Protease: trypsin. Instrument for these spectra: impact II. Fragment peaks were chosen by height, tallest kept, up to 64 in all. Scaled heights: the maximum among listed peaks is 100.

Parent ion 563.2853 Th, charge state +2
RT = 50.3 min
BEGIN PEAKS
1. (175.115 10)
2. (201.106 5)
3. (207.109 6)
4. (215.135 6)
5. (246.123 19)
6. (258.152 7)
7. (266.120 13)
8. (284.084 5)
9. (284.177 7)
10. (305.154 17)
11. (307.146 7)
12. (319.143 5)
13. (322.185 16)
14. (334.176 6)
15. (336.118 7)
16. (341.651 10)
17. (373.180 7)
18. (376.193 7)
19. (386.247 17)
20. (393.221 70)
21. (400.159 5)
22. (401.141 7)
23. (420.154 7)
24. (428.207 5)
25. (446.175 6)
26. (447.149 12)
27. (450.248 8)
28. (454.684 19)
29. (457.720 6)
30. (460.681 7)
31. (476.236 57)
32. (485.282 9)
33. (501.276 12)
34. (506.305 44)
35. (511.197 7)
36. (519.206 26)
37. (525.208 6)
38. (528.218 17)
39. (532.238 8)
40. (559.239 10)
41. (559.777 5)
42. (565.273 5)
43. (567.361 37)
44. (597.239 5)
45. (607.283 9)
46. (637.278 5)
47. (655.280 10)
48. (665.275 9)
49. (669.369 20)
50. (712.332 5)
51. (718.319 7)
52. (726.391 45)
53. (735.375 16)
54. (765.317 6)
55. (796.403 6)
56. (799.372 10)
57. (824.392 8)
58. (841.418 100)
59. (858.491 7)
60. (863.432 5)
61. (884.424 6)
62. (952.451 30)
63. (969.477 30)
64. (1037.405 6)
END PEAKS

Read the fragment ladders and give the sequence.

The precursor appears at m/z 563.2853 with charge 2+; its neutral mass is 1124.556 Da.

y ladder (C-terminus first), start = water + proton (19.018):
y2 322.185: +303.167 = possibly F + R
y3 393.221: +71.036 = A
y4 506.305: +113.084 = L/I
y5 669.369: +163.064 = Y
y6 726.391: +57.022 = G
y7 841.418: +115.027 = D
y8 969.477: +128.059 = Q
From the final y ion to the whole peptide (MH+): 156.09 = possibly R, or G + V

So far the sequence reads {156.09}QDGYLA{303.167}, with masses in place of the unread parts. L stands for leucine or isoleucine, which have the same mass.

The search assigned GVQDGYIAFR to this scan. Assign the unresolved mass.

GV accounts for the 156.09 gap (calc. 156.090).
FR accounts for the 303.167 gap (calc. 303.170).
Whole peptide: calculated 1124.561 Da, measured 1124.556.

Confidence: 0.99
Peak labels: y2 = 322.185 | int GYI = 334.176 | int DGY = 336.118 | y3-NH3 = 376.193 | y3 = 393.221 | y8-H2O(2+) = 476.236 | y4 = 506.305 | y5 = 669.369 | y6 = 726.391 | y7-NH3 = 824.392 | y7 = 841.418 | y8-NH3 = 952.451 | y8 = 969.477
Likely co-fragmented peptide: HQFDHQDEWTQSFDM[Oxidation]RK [z=4] - y3 = 450.248 | b4 = 528.218 | y4 = 565.273 | b5 = 665.275 | y6 = 799.372 | b8 = 1037.405